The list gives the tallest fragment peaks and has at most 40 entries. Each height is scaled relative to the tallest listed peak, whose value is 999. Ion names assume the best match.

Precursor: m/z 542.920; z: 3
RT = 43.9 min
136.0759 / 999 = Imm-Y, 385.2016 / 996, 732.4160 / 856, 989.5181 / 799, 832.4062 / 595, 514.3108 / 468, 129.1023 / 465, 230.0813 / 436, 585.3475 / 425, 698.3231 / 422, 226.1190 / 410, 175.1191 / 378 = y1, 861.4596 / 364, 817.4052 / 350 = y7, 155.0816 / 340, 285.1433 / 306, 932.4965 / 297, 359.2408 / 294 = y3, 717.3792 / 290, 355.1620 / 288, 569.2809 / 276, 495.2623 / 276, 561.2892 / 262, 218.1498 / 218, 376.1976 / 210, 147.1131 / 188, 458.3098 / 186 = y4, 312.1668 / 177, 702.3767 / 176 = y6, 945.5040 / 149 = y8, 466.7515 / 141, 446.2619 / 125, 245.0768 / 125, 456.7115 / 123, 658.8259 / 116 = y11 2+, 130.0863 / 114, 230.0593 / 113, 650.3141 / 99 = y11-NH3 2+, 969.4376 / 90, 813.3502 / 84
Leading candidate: YM(ox)NEQKDDEVAIR (prob. 0.99)
Mods: oxidation on M2 | Elemental formula: C67H107N19O26S | Calculated mass: 1625.7355 Da | Intensity explained: 21% | Protein match: NFX1-type zinc finger-containing protein 1 (ZNFX1, Q9P2E3) | Organism: Homo sapiens

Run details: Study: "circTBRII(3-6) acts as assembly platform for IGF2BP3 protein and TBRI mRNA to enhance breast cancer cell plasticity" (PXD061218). The analysed material came from Homo sapiens. Sample conditions: strain: MDA-MB-231; material: cell lysate; extract: RNA pull-down with biotinylated antisense probe, on-bead tryptic digest. Digestion: trypsin. Which instrument and fragmentation? Orbitrap Exploris 480 and HCD.